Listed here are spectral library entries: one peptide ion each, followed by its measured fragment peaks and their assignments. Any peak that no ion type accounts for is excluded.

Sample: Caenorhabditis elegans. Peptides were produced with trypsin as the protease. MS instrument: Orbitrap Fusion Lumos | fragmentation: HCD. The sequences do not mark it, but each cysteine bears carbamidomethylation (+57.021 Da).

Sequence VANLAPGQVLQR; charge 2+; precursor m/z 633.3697
	171.1133|4 "b2"
	175.1192|6 "y1"
	285.1572|17 "b3"
	299.1732|11 "internal-ANL"
	370.2100|5 "internal-ANLA"
	370.2492|4 "a4"
	381.2154|3 "b4-17"
	398.2430|6 "b4"
	399.2380|4 "y7(2+)"
	441.2863|3 "a5"
	452.2533|2 "b5-17"
	469.2818|4 "b5"
	700.4155|2 "y6"
	780.4412|3 "y7-17"
	797.4666|100 "y7"
	851.4758|2 "y8-17"
	868.5043|25 "y8"
	981.5887|6 "y9"
	1095.6301|2 "y10"
P(correct): 0.99

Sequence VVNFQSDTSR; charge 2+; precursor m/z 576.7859
	171.1500|61 "a2"
	175.1198|19 "y1"
	199.1451|25 "b2"
	313.1905|18 "b3"
	363.2003|16 "y3"
	390.1835|9 "internal-NFQ"
	565.2624|38 "y5"
	693.3265|46 "y6"
	840.3946|37 "y7"
	937.4080|13 "y8-17"
	954.4399|100 "y8"
P(correct): 0.99

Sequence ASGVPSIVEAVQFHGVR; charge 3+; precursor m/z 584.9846
	120.0812|27 "imm F"
	159.0782|14 "b2"
	167.0827|14 "internal-PS-18"
	175.1197|44 "y1"
	185.0927|40 "internal-PS"
	198.0883|93 "b3-18"
	201.1242|25 "internal-SI"
	216.0991|31 "b3"
	228.1364|15 "internal-VQ"
	229.1204|14 "internal-VE"
	280.1674|43 "internal-PSI-18"
	287.1732|98 "a4"
	298.1778|49 "internal-PSI"
	315.1695|20 "b4"
	331.2074|27 "y3"
	397.2496|16 "internal-VPSI"
	468.2672|31 "y4"
	571.3107|21 "y10(2+)"
	597.3247|24 "internal-PSIVEA"
	615.3424|36 "y5"
	671.3735|25 "y12(2+)"
	719.9003|96 "y13(2+)"
	743.3979|65 "y6"
	842.4669|65 "y7"
	913.5051|64 "y8"
	1042.5466|100 "y9"
	1141.6188|76 "y10"
	1254.7036|18 "y11"
P(correct): 0.99

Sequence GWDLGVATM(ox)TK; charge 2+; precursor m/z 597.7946
	129.1027|5 "y1-18"
	147.1137|4 "y1"
	159.0923|7 "imm W"
	201.1237|11 "internal-DL-28"
	216.1139|46 "a2"
	228.1352|6 "internal-GVA"
	229.1196|12 "internal-DL"
	244.1090|69 "b2"
	248.1622|9 "y2"
	286.1407|6 "internal-DLG"
	302.1146|8 "internal-WD"
	331.1962|6 "y3-64"
	359.1368|100 "b3"
	395.1989|15 "y3"
	432.2444|8 "y4-64"
	472.2203|5 "b4"
	496.2466|22 "y4"
	501.2476|7 "a5"
	503.2850|26 "y5-64"
	529.2368|7 "b5"
	549.2744|11 "y5-18"
	567.2833|54 "y5"
	659.3759|60 "y7-64"
	666.3553|22 "y6"
	705.3668|7 "y7-18"
	723.3740|98 "y7"
	887.4874|30 "y9-64"
	933.4709|10 "y9-18"
	951.4821|63 "y9"
P(correct): 0.99